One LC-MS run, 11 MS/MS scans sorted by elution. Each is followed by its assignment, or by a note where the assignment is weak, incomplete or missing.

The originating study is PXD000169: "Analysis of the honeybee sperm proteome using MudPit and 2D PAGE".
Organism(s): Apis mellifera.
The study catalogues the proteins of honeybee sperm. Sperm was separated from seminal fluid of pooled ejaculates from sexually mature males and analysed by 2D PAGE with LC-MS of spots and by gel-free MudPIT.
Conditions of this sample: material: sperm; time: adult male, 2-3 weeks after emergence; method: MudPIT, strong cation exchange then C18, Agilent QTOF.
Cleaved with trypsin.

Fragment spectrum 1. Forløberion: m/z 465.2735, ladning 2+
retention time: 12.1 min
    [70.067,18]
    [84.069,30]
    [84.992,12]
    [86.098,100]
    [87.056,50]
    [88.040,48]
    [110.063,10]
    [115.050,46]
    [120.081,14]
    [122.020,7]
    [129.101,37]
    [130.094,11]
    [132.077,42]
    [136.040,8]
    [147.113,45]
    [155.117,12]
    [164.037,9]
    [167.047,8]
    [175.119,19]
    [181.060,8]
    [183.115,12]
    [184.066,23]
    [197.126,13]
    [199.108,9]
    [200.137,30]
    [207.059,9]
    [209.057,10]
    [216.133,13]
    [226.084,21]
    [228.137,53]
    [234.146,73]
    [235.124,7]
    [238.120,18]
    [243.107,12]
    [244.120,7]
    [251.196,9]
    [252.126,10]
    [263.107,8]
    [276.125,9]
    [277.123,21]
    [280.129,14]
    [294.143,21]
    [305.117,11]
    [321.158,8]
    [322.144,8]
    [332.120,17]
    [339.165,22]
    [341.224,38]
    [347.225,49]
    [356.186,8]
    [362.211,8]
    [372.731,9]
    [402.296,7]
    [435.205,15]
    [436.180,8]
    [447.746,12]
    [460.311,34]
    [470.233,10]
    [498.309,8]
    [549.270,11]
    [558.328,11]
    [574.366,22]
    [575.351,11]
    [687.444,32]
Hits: {"NQLNLISK": "99%"}
Chemical formula: C40H72N12O13
Monoisotopic mass: 928.5342 Da
Cleavages seen: 6 of 7
Termini: one end was not made by the enzyme
Fragment assignments: imm L/I = 86.10; a1 = 87.06; y1-H2O = 129.10; y1 = 147.11; y2-H2O = 216.13; b2-NH3 = 226.08; y2 = 234.15; b2 = 243.11; b3-NH3 = 339.17; y3 = 347.23; b3 = 356.19; y4 = 460.31; b4 = 470.23; y5 = 574.37; y6 = 687.44

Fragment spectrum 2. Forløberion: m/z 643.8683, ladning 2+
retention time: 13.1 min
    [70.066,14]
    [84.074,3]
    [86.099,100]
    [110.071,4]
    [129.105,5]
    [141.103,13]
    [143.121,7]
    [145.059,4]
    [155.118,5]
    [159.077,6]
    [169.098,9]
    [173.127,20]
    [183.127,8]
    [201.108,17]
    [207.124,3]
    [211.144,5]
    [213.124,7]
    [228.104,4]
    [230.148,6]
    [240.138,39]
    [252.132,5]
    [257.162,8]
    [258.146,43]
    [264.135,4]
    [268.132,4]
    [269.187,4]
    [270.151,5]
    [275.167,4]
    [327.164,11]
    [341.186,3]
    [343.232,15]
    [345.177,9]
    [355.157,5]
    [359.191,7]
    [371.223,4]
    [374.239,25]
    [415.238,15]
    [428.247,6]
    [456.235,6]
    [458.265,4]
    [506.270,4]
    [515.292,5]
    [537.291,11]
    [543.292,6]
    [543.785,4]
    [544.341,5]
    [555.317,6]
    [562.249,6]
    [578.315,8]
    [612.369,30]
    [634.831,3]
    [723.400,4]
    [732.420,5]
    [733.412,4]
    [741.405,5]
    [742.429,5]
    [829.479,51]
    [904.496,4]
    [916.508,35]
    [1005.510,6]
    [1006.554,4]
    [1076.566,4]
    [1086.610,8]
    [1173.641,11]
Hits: {"ISGLSPSTGIVQK": "99%"}
Chemical formula: C56H99N15O19
Monoisotopic mass: 1285.7242 Da
Cleavages seen: 9 of 12
Protein: aldehyde dehydrogenase (NAD(+)) (411140, A0A7M7R8K7)
Termini: one end was not made by the enzyme
Fragment assignments: imm P = 70.07; imm L/I = 86.10; y1-H2O = 129.11; internal-SG = 145.06; internal-TG = 159.08; a2 = 173.13; a3 = 230.15; b3-H2O = 240.14; y2-H2O = 257.16; b3 = 258.15; y2 = 275.17; a4 = 343.23; internal-SGLS = 345.18; internal-STGI = 359.19; b4 = 371.22; y3 = 374.24; y8^2 = 415.24; b5 = 458.27; y10^2 = 515.29; b6-H2O = 537.29; y5 = 544.34; b6 = 555.32; y12-H2O^2 = 578.32; y7 = 732.42; y7 13C = 733.41; y8 = 829.48; y9 = 916.51; y11 = 1086.61; y12 = 1173.64

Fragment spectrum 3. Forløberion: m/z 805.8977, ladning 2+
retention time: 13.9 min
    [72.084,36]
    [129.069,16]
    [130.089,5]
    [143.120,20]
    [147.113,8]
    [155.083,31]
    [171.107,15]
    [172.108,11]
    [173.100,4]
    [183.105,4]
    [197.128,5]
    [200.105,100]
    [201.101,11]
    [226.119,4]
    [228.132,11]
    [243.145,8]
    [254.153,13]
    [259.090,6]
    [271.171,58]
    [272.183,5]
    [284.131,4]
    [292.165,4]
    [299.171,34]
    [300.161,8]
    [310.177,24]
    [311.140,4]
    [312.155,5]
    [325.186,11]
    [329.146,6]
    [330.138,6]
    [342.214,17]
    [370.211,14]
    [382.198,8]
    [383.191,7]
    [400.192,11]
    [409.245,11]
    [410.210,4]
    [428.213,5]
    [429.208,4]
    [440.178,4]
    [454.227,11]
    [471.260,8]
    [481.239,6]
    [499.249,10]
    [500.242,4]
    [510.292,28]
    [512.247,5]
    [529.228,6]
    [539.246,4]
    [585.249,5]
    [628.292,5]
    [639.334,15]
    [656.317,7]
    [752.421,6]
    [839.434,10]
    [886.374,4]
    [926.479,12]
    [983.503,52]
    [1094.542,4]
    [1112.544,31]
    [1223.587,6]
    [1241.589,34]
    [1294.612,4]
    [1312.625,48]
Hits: {"AGAVAEEGSSLETVYK": "99%"}
Chemical formula: C69H111N17O27
Monoisotopic mass: 1609.7835 Da
Cleavages seen: 12 of 15
Protein: Triokinase/FMN cyclase (413697, A0A7M7R9E1)
Termini: one end was not made by the enzyme
Fragment assignments: y1-NH3 = 130.09; y1 = 147.11; a3 = 172.11; b3 = 200.11; internal-GAV = 228.13; internal-EE = 259.09; y2-H2O = 292.17; b4 = 299.17; internal-VAE = 300.16; y2 = 310.18; a5 = 342.21; b5 = 370.21; y3 = 409.25; a6 = 471.26; b6-H2O = 481.24; b6 = 499.25; y4 = 510.29; b7 = 628.29; y5 = 639.33; y6 = 752.42; y8 = 926.48; y9 = 983.50; y10-H2O = 1094.54; y10 = 1112.54; y11-H2O = 1223.59; y11 = 1241.59; y12-H2O = 1294.61; y12 = 1312.63

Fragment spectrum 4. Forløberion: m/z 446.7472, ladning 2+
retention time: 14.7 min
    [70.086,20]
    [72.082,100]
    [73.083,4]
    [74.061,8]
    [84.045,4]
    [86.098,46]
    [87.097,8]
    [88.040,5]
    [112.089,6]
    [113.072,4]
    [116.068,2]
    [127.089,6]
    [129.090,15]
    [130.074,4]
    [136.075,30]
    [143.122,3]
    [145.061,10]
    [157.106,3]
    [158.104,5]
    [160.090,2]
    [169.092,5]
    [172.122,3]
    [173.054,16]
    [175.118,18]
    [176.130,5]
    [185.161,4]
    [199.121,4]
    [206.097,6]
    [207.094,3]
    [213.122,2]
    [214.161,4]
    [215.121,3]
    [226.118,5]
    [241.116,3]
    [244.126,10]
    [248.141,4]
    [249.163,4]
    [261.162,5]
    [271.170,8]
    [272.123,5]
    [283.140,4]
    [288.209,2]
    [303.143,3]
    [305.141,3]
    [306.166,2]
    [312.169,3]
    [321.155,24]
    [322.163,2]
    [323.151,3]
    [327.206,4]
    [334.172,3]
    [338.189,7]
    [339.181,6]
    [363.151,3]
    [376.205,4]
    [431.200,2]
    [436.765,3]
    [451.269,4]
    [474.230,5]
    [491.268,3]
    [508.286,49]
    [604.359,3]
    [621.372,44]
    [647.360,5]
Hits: {"DGVLGLYR": "99%"}
Chemical formula: C40H65N11O12
Monoisotopic mass: 891.4814 Da
Cleavages seen: 6 of 7
Protein: Flotillin-1 isoform X5 (551337, A0A7M7IGE5)
Termini: one end was not made by the enzyme
Fragment assignments: imm V = 72.08; imm V 13C = 73.08; imm L/I = 86.10; a1 = 88.04; imm R-NH3 = 112.09; imm Y = 136.08; a2 = 145.06; y1-H2O = 157.11; b2 = 173.05; y1 = 175.12; a3 = 244.13; b3 = 272.12; y2-NH3 = 321.16; y2-NH3 13C = 322.16; internal-GVLG = 327.21; internal-GLY = 334.17; y2 = 338.19; y3 = 451.27; y4-NH3 = 491.27; y4 = 508.29; y5-NH3 = 604.36; y5 = 621.37

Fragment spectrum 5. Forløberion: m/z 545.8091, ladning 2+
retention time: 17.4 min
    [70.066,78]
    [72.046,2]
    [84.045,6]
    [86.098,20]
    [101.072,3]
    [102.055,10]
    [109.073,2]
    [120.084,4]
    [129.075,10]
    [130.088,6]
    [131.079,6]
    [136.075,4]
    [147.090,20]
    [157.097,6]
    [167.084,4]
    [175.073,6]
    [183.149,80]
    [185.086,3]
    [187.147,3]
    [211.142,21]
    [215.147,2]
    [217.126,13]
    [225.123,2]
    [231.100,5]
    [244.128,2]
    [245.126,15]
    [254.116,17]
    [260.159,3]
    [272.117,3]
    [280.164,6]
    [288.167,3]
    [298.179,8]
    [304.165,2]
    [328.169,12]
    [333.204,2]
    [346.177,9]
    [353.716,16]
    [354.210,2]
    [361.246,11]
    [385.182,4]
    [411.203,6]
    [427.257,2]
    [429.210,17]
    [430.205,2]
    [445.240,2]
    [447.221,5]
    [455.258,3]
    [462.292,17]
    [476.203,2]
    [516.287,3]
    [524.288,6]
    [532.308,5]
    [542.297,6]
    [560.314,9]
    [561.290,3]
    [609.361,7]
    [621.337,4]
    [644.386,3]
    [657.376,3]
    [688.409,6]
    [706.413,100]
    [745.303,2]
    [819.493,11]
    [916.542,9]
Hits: {"SSPLPFTTIK": "99%"}
Chemical formula: C51H83N11O15
Monoisotopic mass: 1089.6070 Da
Cleavages seen: 6 of 9
Protein: Multiple inositol polyphosphate phosphatase 1 (LOC724619, A0A7M7MSW0)
Termini: one end was not made by the enzyme
Fragment assignments: imm P = 70.07; imm L/I = 86.10; imm F = 120.08; y1-NH3 = 130.09; b2 = 175.07; internal-PL-CO = 183.15; internal-PL = 211.14; a3 = 244.13; internal-PF = 245.13; b3-H2O = 254.12; b3 = 272.12; internal-SPL-H2O = 280.16; internal-SPL = 298.18; internal-PFT-H2O = 328.17; internal-PFT = 346.18; y6^2 = 353.72; y3 = 361.25; internal-PFTT = 447.22; internal-PLPF = 455.26; y4 = 462.29; internal-PFTTI = 560.31; y5 = 609.36; y6-H2O = 688.41; y6 = 706.41; y7 = 819.49; y8 = 916.54

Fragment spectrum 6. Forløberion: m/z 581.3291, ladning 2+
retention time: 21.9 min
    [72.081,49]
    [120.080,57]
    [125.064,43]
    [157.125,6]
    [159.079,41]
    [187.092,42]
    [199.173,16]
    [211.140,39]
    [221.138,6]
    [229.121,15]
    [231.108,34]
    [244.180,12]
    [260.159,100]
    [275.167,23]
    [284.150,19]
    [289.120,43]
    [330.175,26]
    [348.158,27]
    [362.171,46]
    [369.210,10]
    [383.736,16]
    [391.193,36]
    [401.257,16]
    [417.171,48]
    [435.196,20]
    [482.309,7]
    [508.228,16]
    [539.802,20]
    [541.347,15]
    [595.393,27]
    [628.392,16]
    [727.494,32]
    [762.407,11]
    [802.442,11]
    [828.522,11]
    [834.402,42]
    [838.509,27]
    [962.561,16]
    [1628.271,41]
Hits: {"DAFTVSPLALK": "85%"}
Chemical formula: C54H88N12O16
Monoisotopic mass: 1160.6441 Da
Cleavages seen: 3 of 10
Protein: Uncharacterized protein LOC408660 isoform X2 (408660, A0A7M7R7H5)
Termini: one end was not made by the enzyme
Fragment assignments: imm V = 72.08; imm F = 120.08; a2 = 159.08; internal-SPLA = 369.21; b4-H2O = 417.17; b4 = 435.20; y6 = 628.39; y7 = 727.49; y8 = 828.52

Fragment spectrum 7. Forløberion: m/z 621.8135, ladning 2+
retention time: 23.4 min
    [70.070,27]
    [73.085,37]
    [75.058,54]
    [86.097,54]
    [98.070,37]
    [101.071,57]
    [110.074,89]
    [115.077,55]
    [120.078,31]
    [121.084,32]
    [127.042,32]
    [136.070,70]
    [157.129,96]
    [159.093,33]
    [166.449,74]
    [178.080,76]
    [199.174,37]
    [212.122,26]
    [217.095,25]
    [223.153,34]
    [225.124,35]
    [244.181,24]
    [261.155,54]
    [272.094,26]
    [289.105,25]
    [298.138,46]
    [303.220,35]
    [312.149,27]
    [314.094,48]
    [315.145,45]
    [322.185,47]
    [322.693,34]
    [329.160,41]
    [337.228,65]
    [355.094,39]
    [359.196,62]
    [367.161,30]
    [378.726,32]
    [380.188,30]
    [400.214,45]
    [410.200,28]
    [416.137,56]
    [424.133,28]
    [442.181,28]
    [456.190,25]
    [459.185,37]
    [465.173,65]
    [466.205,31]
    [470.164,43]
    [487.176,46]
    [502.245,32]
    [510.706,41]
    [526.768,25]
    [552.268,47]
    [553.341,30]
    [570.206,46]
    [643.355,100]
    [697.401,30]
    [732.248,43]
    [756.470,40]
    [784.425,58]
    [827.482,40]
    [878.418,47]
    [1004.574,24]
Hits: {"GDQDAIHFLAR": "65%"}
Fragment assignments: imm L/I = 86.10; imm Q = 101.07; imm F = 120.08; y5^2 = 322.19; y5^2 13C = 322.69; y6^2 = 378.73; b4 = 416.14; a5 = 459.19; b5 = 487.18; y5 = 643.36; y7 = 827.48

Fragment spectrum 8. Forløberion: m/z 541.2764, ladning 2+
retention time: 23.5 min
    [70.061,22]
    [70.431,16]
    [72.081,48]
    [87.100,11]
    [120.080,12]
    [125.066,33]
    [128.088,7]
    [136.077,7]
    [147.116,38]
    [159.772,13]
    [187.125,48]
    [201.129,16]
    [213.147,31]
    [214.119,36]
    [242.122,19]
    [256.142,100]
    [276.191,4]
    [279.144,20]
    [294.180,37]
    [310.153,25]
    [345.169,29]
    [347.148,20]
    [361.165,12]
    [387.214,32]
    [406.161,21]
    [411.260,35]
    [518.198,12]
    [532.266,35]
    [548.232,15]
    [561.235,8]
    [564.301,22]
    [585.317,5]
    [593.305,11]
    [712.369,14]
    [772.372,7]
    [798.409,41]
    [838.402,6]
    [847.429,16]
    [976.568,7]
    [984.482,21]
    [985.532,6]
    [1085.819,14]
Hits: {"PWSFNGVFK": "99%"}
Chemical formula: C54H72N12O12
Monoisotopic mass: 1080.5393 Da
Cleavages seen: 5 of 8
Protein: Cytochrome c1 2, heme protein, mitochondrial-like (LOC113219091, A0A7M7MQK1)
Termini: one end was not made by the enzyme
Fragment assignments: imm V = 72.08; imm F = 120.08; y1 = 147.12; a2 = 256.14; y2 = 294.18; prec-H2O^2 = 532.27; y5 = 564.30; y7 = 798.41; y8 = 984.48

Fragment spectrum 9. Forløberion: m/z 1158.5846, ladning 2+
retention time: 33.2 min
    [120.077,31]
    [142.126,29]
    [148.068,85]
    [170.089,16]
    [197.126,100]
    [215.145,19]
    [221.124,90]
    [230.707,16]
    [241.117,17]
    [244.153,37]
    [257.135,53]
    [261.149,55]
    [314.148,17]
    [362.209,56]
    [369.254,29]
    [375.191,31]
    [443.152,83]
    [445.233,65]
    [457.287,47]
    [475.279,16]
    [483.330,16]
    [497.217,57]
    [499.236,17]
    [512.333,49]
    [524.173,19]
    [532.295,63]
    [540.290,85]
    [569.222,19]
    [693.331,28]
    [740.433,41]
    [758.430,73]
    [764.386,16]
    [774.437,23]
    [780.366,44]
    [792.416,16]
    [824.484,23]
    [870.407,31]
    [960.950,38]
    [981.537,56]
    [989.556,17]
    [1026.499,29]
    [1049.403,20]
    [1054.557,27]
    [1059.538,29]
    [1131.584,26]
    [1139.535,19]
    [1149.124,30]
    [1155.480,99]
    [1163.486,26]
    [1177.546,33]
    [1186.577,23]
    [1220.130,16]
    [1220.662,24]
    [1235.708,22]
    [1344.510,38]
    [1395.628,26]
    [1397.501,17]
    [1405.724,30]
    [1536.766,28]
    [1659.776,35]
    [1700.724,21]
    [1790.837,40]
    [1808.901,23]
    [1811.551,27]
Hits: {"ISPVLFTFQQEDFNFADVAK": "80%"}
Fragment assignments: b7-H2O = 740.43; b7 = 758.43; y7 = 764.39; y9 = 1026.50; b12 = 1405.72; y14 = 1659.78

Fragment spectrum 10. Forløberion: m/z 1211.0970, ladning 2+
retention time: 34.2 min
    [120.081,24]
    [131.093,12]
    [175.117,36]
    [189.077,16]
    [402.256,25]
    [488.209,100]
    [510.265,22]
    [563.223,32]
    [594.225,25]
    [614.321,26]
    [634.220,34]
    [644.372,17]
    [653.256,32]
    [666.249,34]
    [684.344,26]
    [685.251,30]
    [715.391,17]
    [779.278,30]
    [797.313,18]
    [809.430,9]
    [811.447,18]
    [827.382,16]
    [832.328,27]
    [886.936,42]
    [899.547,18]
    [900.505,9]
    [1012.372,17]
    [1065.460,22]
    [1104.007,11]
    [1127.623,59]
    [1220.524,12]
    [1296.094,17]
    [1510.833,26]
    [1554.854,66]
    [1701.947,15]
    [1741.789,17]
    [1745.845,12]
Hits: {"SQSTNDSFPTVMQVALALEINR": "90%"}
Chemical formula: C103H169N29O36S
Monoisotopic mass: 2420.2006 Da
Cleavages seen: 8 of 21
Protein: fumarate hydratase (LOC724321, A0A7M7MPS0)
Fragment assignments: imm F = 120.08; y1 = 175.12; y3 = 402.26; y5 = 644.37; y6 = 715.39; y7-NH3 = 811.45; y8 = 899.55; b10 = 1065.46; y14 = 1554.85; y15 = 1701.95

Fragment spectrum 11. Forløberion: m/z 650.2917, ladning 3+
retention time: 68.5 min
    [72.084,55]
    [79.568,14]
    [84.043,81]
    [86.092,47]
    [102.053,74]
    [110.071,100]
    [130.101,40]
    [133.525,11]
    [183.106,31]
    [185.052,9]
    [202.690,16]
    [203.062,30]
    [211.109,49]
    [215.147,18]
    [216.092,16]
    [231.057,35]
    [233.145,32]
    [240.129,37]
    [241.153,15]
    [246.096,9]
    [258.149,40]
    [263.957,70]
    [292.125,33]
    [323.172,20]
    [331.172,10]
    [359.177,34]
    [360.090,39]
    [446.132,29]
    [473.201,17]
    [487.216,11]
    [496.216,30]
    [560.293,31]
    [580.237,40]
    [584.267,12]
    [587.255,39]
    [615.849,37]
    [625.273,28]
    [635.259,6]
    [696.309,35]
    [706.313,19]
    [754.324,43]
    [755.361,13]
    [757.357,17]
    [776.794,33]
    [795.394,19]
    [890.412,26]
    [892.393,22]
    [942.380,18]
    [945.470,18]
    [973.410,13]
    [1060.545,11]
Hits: {"DDEIEVGMGIHGEAGYEK": "70%"}
Fragment assignments: imm V = 72.08; imm E-H2O = 84.04; imm E = 102.05; imm H = 110.07; a2 = 203.06; y3-H2O^2 = 211.11; b2 = 231.06; internal-GMG = 246.10; y2-H2O = 258.15; internal-GMGI = 359.18; b3 = 360.09; b4 = 473.20; internal-DEIE = 487.22; y11-H2O^2 = 587.26; y6 = 696.31; y15^2 = 795.39; y8 = 890.41; y10 = 1060.55